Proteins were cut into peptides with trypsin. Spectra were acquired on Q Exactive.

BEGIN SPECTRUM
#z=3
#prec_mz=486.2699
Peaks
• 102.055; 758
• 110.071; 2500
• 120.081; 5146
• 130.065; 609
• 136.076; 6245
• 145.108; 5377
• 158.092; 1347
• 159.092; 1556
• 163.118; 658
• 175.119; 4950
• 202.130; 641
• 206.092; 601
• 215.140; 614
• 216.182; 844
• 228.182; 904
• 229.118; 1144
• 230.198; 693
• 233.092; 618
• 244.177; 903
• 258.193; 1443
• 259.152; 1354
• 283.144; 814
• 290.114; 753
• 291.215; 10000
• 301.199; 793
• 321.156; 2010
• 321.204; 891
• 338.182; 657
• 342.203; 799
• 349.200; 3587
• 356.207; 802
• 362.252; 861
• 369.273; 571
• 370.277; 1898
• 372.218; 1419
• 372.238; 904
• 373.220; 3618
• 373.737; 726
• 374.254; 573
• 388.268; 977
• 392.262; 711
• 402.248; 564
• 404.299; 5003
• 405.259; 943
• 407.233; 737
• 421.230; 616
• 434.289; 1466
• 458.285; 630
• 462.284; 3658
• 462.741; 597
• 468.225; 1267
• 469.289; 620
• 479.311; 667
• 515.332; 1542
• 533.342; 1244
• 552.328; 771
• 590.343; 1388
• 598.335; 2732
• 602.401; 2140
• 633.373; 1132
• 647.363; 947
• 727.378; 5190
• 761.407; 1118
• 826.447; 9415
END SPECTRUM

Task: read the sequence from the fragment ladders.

With m/z 486.2699 and charge 3+, the precursor has a neutral mass of 1455.788 Da.

In the y series, reading runs from the C-terminus and begins at water plus a proton (19.018):
y1 291.215: +272.197 = K(+144.10)
y2 404.299: +113.084 = L/I
y3 533.342: +129.043 = E
The gap from the last y ion to the whole peptide (MH+) is 923.45, which corresponds to a stretch of undetermined residues

Reading the b ions from the N-terminus, with a proton (1.007) as the start:
b1 202.130: +201.123 = G with the terminal +144.10
b2 349.200: +147.070 = F
b3 462.284: +113.084 = L/I
b4 590.343: +128.059 = Q
b5 647.363: +57.020 = G
b6 761.407: +114.044 = N

From b 761.407, y 533.342 and the neutral mass: 163.05 = Y

Matched peptide: (+144.10)-GFIQGNYEIK(+144.10). Calculated mass: 1455.797 Da. The steps do not tell L from I, so the letters chosen there are not shown by the ladders.

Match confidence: almost certain
Annotation: 102.055 [imm(E)]; 120.081 [imm(F)]; 136.076 [imm(Y)]; 145.108 [whole tag]; 202.130 [b1]; 291.215 [y1]; 321.204 [a2]; 349.200 [b2]; 404.299 [y2]; 434.289 [a3]; 462.284 [b3]; 515.332 [y3-H2O]; 533.342 [y3]; 590.343 [b4]; 647.363 [b5]; 761.407 [b6]